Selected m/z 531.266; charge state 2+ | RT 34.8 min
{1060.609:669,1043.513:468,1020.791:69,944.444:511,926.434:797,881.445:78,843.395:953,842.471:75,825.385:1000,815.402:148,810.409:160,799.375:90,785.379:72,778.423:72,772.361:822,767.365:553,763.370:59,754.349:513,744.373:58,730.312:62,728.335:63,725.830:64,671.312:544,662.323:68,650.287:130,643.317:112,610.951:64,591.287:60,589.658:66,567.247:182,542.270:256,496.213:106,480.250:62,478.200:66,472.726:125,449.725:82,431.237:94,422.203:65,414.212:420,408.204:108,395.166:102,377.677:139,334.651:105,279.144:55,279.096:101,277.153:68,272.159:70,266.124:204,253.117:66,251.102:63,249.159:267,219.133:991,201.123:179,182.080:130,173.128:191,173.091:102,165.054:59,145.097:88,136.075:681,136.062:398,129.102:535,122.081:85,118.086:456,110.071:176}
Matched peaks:
118.086: y1 +V
219.133: y2 +T
785.379: y7
277.153: b2 +YI
414.212: b3 +H
542.270: b4 +Q
671.312: b5 +E
772.361: b6 +T
843.395: b7 +A
422.203: b7(2+)
944.444: b8 +T
472.726: b8(2+)
201.123: y2-H2O
272.159: y3-H2O
767.365: y7-H2O
754.349: b6-H2O
377.677: b6-H2O(2+)
825.385: b7-H2O
926.434: b8-H2O
249.159: a2
643.317: a5
815.402: a7
145.097: int TA-CO
173.091: int TA
266.124: int HQ
395.166: int HQE
496.213: int HQET
110.071: immonium H
136.075: immonium Y
Proposed sequence: YIHQETATV
Confidence: 99%
Modifications: none
Theoretical neutral mass: 1060.5189 Da
From protein: Exonuclease V (EXO5, Q9H790)
Observed mass: 1060.517 Da
Residues the ladder does not order: Y1-I2

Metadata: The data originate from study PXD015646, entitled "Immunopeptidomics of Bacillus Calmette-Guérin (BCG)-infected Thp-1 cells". Sample details: organism: Homo sapiens infected with Mycobacterium bovis BCG; strain: THP-1; material: macrophage-like cells (PMA-differentiated); treatment: infection with BCG-GFP; extract: HLA class I-bound peptides (W6/32 immunoprecipitation); fraction: pooled odd HPLC fractions. Digestion protocol: none (no protease). Measurements were performed with Orbitrap Fusion Lumos as the instrument.